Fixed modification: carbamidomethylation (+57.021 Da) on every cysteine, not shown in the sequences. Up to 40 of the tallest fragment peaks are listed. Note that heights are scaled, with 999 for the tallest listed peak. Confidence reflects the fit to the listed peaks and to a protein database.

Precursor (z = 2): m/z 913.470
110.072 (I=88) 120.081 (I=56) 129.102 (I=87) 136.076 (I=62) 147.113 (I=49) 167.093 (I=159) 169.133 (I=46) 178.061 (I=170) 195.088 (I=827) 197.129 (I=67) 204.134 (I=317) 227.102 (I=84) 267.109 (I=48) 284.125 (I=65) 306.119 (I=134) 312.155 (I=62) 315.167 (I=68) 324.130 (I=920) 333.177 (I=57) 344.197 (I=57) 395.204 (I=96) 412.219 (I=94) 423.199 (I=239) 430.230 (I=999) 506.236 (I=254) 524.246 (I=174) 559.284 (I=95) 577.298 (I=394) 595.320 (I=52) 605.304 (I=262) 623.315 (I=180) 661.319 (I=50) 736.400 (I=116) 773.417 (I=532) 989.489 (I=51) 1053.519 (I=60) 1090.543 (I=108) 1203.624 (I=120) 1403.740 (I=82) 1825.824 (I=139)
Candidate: GHEVTVITTDPVFPEGK, almost certain, 99%
Mods: none
Formula: C82H128N20O27
Monoisotopic mass: 1824.9258 Da
Explained intensity: 94%
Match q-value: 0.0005
Fragment ions:
y1 +K	147.113
y2 +G	204.134
y3 +E	333.177
y4 +P	430.230
y5 +F	577.298
y7 +PV	773.417
y9 +TD	989.489
y10 +T	1090.543
y11 +I	1203.624
y13 +TV	1403.740
b2 +GH	195.088
b3 +E	324.130
b4 +V	423.199
b5 +T	524.246
b6 +V	623.315
b7 +I	736.400
b10 +TTD	1053.519
y1-H2O	129.102
y3-H2O	315.167
y4-H2O	412.219
y5-H2O	559.284
b3-H2O	306.119
b5-H2O	506.236
b6-H2O	605.304
a2	167.093
a4	395.204
a6	595.320
internal-PV-CO	169.133
internal-PV	197.129
internal-PE	227.102
internal-HE	267.109
internal-PEG	284.125
internal-DPV	312.155
internal-PVF	344.197
imm(H)	110.072
imm(F)	120.081

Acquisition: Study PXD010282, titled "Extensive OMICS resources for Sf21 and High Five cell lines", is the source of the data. Species listed for the study: Spodoptera frugiperda and Trichoplusia ni. Experimental condition: strain: Sf21; material: cells; extract: tryptic peptides, high pH reversed-phase prefractionated; method: MaxQuant Andromeda peak list, HCD FTMS. The proteins had been digested by trypsin. Peaks come from MaxQuant's processed lists, in which most multiply charged fragments are given as 1+.